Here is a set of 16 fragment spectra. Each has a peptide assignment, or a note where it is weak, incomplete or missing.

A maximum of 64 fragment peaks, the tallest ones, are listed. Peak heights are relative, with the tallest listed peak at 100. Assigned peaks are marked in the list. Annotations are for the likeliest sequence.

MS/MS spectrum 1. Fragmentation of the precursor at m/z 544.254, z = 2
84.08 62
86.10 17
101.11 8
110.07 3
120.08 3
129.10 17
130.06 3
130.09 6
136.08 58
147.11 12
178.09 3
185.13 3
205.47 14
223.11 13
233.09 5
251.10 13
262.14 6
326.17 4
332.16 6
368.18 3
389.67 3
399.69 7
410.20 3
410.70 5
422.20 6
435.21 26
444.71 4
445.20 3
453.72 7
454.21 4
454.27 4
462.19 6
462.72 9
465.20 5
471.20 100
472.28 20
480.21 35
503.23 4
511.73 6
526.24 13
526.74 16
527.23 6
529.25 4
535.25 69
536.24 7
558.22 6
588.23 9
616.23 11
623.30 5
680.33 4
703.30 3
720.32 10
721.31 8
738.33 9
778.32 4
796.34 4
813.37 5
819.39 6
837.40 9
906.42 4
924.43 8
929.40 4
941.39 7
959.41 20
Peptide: unassigned
Neutral mass: 1086.493 Da

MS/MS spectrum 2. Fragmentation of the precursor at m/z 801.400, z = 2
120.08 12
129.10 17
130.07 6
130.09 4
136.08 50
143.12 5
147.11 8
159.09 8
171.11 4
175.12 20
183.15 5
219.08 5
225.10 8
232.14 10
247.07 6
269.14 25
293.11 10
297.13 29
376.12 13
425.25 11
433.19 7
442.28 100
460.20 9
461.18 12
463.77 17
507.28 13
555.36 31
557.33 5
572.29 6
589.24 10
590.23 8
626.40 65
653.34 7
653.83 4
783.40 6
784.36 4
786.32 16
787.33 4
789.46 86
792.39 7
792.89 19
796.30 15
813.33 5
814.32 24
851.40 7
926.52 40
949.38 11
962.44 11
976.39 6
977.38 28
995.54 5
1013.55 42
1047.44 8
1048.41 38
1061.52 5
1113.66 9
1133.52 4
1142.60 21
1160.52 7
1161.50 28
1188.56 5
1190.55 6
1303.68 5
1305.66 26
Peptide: not identified
Neutral mass: 1600.785 Da

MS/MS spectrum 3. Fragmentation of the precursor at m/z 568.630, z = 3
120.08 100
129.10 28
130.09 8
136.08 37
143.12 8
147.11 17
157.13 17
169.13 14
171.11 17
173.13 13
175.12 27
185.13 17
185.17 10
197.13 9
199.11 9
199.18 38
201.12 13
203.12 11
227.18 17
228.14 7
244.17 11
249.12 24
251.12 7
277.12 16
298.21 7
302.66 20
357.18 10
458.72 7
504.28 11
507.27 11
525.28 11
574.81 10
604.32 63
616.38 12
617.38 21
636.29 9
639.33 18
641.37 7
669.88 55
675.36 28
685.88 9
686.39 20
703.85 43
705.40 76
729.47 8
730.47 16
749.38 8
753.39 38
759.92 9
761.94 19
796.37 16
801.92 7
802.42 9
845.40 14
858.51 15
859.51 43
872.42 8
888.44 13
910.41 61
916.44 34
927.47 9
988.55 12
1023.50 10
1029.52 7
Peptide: not identified
Neutral mass: 1702.868 Da

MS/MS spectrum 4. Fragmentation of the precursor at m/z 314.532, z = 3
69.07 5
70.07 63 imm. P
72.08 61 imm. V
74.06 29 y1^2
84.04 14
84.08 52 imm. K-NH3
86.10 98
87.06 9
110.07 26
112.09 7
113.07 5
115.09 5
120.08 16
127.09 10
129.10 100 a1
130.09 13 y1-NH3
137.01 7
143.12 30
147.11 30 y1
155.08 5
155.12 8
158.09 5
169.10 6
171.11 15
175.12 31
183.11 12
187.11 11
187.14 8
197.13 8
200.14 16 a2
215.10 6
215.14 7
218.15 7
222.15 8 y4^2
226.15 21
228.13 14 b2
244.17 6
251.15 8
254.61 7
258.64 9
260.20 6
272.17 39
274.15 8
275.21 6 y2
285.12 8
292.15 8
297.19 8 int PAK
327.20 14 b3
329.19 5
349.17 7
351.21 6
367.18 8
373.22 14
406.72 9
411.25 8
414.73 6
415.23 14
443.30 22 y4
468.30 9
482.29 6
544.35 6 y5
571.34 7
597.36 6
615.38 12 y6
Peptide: [Carbamidomethyl]-VAVATPAKK
Certainty: 65%
Neutral mass: 940.574 Da

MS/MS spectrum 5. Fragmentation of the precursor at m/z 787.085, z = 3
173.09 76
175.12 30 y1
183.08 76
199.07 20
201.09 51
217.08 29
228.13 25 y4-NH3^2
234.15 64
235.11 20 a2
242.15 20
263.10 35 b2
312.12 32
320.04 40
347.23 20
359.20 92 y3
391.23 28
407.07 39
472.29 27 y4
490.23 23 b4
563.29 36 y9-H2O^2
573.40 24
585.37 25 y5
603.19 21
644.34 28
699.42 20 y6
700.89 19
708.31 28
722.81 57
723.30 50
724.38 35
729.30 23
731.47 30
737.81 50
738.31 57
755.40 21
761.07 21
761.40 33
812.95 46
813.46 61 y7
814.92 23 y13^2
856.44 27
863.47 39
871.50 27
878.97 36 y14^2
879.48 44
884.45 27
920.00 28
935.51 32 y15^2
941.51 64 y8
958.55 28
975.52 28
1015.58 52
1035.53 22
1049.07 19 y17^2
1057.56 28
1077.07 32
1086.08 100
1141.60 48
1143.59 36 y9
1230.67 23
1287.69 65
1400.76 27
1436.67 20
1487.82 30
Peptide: FDVQLKDLEKW[Oxidation]QNNLLPSR
Certainty: 75%
Neutral mass: 2358.233 Da

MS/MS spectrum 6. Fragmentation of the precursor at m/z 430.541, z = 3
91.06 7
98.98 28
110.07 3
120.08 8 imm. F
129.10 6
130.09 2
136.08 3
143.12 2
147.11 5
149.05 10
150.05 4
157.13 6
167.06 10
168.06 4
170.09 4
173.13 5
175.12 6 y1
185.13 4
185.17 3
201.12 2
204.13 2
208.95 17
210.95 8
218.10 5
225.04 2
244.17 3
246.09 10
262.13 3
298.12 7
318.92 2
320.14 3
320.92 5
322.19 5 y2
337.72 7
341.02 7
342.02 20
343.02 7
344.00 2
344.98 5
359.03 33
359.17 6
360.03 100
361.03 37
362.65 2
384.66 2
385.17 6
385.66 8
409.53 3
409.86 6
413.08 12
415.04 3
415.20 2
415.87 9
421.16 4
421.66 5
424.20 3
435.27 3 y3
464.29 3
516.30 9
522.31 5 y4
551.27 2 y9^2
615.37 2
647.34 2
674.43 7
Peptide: TSLALDESLFR and a calcium ion in place of two protons (+37.947 Da), position not fixed by the fragments
Certainty: 40%
Neutral mass: 1288.601 Da

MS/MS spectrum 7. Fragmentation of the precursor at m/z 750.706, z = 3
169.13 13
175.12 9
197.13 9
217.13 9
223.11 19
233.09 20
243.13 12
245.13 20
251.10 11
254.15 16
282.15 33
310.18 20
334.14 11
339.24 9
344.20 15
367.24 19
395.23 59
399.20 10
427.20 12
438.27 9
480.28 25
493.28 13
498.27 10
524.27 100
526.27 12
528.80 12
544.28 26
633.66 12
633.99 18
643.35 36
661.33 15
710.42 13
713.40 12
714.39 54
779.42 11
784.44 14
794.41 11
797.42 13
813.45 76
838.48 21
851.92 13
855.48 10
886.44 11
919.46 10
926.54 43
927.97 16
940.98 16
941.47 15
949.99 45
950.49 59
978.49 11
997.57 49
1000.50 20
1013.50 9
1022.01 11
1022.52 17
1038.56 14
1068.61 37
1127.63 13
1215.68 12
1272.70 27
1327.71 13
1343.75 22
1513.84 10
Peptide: unidentified
Neutral mass: 2249.096 Da

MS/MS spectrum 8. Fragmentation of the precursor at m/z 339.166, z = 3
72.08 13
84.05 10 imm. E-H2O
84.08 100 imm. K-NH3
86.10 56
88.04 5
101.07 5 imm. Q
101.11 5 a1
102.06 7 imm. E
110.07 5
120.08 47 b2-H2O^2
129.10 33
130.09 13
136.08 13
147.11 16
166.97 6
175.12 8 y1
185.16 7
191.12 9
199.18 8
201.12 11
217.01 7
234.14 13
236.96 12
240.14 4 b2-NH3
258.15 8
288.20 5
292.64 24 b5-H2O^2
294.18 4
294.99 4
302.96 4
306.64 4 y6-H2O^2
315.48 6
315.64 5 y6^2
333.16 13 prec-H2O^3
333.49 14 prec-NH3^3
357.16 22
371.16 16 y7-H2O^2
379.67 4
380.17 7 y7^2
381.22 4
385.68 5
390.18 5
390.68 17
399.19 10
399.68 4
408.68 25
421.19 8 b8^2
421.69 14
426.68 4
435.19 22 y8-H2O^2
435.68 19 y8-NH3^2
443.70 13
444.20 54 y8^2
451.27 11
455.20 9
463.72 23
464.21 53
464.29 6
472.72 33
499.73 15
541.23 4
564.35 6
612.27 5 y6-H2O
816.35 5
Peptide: KQEESAD[Dehydrated]AR
Certainty: 40%
Alternative assignments: KQEES[Dehydrated]ADAR, probability 20%; KQEE[Dehydrated]SADAR, probability 20%; KQE[Dehydrated]ESADAR, probability 10%
Organism: Homo sapiens; Neutral mass: 1014.476 Da

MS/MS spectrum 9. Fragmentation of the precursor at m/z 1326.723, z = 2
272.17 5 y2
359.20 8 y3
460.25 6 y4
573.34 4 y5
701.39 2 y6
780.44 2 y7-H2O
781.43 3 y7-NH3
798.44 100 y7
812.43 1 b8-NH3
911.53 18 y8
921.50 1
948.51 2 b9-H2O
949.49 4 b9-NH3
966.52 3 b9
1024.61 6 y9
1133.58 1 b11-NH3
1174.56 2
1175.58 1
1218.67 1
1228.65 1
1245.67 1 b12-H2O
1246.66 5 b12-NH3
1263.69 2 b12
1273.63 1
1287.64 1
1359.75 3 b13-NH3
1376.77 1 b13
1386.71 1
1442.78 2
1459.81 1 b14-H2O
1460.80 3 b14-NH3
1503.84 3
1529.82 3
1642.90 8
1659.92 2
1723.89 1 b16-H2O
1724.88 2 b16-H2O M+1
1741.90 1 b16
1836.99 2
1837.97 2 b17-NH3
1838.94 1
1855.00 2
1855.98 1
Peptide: QGGLLVNFHPSILTC[Trioxidation]LLPQLTSPR
Certainty: 40%
Neutral mass: 2651.431 Da

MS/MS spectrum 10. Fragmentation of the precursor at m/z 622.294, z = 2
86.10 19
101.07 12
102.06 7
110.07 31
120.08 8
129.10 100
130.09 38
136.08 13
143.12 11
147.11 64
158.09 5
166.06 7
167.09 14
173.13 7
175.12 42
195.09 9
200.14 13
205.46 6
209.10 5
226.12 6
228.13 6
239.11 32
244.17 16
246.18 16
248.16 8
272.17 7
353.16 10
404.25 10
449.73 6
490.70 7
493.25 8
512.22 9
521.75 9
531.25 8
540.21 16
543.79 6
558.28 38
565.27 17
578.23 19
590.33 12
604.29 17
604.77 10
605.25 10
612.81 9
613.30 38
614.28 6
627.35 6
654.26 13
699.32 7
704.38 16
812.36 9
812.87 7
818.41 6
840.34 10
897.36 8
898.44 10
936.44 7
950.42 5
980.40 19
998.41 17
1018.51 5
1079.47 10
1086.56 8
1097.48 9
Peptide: not identified
Neutral mass: 1242.573 Da

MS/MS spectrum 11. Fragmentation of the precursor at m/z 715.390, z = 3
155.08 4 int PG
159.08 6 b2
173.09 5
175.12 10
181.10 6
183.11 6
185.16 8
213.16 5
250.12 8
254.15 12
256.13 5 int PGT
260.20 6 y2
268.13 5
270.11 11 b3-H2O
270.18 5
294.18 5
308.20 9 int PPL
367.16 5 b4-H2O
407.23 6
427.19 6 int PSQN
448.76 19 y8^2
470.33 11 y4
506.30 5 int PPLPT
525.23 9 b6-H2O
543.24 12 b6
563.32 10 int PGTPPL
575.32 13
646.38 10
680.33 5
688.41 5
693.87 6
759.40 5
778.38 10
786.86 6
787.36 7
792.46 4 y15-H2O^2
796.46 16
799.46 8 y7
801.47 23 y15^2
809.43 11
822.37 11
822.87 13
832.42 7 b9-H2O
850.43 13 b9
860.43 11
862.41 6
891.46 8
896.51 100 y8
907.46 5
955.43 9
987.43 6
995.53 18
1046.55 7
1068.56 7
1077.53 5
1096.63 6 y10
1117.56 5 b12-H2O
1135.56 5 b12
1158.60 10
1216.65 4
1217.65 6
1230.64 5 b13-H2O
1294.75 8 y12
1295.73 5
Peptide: ASEPGTPPLPTSLPSQNPILK
Certainty: 90%
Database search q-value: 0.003; Organism: Homo sapiens; Neutral mass: 2143.148 Da

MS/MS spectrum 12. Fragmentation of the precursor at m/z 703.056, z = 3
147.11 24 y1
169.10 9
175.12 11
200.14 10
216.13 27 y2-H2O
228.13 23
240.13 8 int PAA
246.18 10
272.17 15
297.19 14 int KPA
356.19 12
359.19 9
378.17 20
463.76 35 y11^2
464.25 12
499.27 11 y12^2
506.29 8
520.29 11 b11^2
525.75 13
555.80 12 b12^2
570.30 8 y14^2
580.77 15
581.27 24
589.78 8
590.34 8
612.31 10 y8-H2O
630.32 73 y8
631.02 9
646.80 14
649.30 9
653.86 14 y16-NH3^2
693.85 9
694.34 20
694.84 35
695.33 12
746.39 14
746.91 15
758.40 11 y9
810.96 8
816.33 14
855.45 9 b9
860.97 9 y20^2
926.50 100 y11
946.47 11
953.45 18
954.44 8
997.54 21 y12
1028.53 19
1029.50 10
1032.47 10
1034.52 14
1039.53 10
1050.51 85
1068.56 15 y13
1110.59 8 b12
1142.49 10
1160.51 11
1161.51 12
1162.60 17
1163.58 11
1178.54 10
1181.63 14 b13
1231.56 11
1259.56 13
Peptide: TN[Deamidated]GLTKPAALAAAPAKPGGAGGSK
Certainty: 80%
Neutral mass: 2106.146 Da

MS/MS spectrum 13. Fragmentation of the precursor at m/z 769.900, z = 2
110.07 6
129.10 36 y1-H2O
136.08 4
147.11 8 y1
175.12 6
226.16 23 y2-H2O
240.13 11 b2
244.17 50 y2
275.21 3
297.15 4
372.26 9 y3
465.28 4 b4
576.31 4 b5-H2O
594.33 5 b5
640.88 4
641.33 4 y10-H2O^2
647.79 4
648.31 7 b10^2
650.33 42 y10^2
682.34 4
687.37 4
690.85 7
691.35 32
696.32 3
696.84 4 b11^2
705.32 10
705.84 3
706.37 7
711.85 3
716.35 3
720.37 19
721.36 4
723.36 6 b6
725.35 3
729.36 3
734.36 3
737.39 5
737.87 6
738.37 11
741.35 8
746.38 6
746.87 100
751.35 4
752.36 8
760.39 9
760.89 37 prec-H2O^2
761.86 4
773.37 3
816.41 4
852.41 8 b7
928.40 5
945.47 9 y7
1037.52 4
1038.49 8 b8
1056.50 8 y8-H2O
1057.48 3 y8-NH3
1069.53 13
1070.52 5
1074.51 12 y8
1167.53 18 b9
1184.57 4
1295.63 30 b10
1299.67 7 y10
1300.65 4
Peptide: [Glu->pyro-Glu]-EKPKEEEWEKPK
Certainty: 70%
Neutral mass: 1537.785 Da

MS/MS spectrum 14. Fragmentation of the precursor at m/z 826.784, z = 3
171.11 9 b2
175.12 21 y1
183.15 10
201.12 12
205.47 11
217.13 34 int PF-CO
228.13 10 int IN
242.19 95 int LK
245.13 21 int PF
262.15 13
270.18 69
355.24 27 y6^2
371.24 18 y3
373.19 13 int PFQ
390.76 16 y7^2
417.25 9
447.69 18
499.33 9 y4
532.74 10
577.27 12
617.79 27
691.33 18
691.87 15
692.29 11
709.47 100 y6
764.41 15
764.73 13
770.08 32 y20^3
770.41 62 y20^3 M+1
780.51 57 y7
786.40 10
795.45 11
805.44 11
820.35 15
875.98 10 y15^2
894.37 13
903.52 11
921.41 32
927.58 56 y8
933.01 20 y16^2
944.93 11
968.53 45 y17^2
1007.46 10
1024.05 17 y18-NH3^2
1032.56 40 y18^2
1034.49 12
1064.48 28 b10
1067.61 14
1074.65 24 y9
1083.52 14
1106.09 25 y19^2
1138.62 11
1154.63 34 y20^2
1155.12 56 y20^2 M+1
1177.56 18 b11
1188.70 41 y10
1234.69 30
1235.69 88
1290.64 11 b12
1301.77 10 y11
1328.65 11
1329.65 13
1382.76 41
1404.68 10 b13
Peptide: GLPFQANAQDIINFFAPLKPVR, carrying a sodium ion in place of a proton (+21.982 Da) at an undetermined site
Certainty: 90%
Organism: Homo sapiens; Neutral mass: 2477.330 Da

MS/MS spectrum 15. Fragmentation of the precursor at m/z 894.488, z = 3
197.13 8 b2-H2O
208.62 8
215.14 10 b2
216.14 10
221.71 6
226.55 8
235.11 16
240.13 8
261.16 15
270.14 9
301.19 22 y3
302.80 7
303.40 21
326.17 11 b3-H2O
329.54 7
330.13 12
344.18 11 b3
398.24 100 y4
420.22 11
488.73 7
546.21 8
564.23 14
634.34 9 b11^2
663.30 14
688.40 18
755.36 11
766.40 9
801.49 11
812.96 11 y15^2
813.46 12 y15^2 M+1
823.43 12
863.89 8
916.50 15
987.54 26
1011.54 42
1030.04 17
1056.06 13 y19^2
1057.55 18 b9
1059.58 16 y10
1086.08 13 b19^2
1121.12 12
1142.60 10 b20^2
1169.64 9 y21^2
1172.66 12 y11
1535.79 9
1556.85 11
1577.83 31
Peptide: LTEVKDELEPLLELVEQGIIPPGK with a sodium ion in place of a proton (+21.982 Da) (unlocalised)
Certainty: 40%
Neutral mass: 2680.442 Da

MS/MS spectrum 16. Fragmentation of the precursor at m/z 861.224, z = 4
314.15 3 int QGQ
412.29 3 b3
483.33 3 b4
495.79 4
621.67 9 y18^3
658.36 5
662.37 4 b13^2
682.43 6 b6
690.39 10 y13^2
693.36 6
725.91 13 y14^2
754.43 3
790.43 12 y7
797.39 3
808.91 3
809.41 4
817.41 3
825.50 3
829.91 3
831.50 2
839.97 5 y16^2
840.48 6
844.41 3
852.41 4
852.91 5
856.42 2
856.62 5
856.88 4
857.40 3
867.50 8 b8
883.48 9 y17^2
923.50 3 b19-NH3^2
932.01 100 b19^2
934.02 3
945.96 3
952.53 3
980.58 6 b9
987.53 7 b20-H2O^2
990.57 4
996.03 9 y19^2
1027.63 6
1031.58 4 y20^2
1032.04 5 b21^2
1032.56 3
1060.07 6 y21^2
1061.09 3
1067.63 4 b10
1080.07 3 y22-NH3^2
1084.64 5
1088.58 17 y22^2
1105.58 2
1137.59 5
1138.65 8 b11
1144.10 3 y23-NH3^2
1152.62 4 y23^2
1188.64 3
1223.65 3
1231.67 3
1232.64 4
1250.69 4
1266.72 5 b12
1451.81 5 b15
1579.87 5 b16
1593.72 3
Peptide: [Carbamidomethyl]-KILAAQGQLSAQGGAQPSVEAPAAPRPTATQLTR
Certainty: 60%
Neutral mass: 3440.867 Da

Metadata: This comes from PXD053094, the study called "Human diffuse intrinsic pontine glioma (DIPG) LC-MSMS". Organism of origin: Homo sapiens. The sample: material: anti-Flag immunoprecipitate from whole-cell lysate; extract: Flag affinity pull-down, SDS-PAGE gel bands. The enzyme used for digestion was trypsin. Fragment spectra were generated by HCD and measured on Q Exactive HF.